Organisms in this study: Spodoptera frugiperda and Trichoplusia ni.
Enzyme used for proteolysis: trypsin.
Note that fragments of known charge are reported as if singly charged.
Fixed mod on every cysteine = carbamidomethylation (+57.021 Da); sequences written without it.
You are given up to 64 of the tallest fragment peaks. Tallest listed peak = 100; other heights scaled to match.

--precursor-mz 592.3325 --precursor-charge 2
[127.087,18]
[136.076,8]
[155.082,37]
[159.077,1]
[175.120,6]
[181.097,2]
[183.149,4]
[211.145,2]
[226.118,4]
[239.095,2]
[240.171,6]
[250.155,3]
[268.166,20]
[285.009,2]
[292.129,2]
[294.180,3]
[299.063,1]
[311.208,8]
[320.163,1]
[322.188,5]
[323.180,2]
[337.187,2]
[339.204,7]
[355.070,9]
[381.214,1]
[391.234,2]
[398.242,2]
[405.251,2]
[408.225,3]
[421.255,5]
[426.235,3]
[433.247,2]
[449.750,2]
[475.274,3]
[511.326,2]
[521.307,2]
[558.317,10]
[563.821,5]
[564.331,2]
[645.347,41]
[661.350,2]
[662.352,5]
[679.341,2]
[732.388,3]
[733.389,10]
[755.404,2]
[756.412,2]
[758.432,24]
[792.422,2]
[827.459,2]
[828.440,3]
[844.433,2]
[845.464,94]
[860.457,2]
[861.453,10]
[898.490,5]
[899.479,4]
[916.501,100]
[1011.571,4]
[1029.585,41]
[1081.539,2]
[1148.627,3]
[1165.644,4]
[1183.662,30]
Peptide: GPLASISHVFR
Certainty: high
Close rivals: none
Elemental formula: C54H86N16O14; Calculated mass: 1182.6509 Da; Precursor error: -0.4 ppm; Explained intensity: 83%; Backbone bonds with an ion: 10 of 10; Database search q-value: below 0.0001; Source protein: Dolichyl-diphosphooligosaccharide--protein glycosyltransferase subunit 2 (LOC113496346, A0A7E5VSK8); Location: 510-520; Precursor neutral mass: 1182.650 Da
Labelled peaks:
[127.087,18] = a2
[136.076,8] = unknown
[155.082,37] = b2
[159.077,1] = int(AS)
[175.120,6] = y1
[181.097,2] = unknown
[183.149,4] = int(PL-28)
[211.145,2] = int(PL)
[226.118,4] = unknown
[239.095,2] = unknown
[240.171,6] = a3
[250.155,3] = b3-18
[268.166,20] = b3
[285.009,2] = unknown
[292.129,2] = unknown
[294.180,3] = unknown
[299.063,1] = unknown
[311.208,8] = a4
[320.163,1] = unknown
[322.188,5] = y2
[323.180,2] = y5^2
[337.187,2] = unknown
[339.204,7] = b4
[355.070,9] = unknown
[381.214,1] = unknown
[391.234,2] = unknown
[398.242,2] = a5
[405.251,2] = unknown
[408.225,3] = b5-18
[421.255,5] = y3
[426.235,3] = b5
[433.247,2] = unknown
[449.750,2] = y8-18^2
[475.274,3] = unknown
[511.326,2] = unknown
[521.307,2] = b6-18
[558.317,10] = y4
[563.821,5] = y10^2
[564.331,2] = unknown
[645.347,41] = y5
[661.350,2] = unknown
[662.352,5] = unknown
[679.341,2] = unknown
[732.388,3] = unknown
[733.389,10] = unknown
[755.404,2] = unknown
[756.412,2] = unknown
[758.432,24] = y6
[792.422,2] = unknown
[827.459,2] = y7-18
[828.440,3] = y7-17
[844.433,2] = unknown
[845.464,94] = y7
[860.457,2] = unknown
[861.453,10] = unknown
[898.490,5] = y8-18
[899.479,4] = y8-17
[916.501,100] = y8
[1011.571,4] = y9-18
[1029.585,41] = y9
[1081.539,2] = unknown
[1148.627,3] = unknown
[1165.644,4] = unknown
[1183.662,30] = p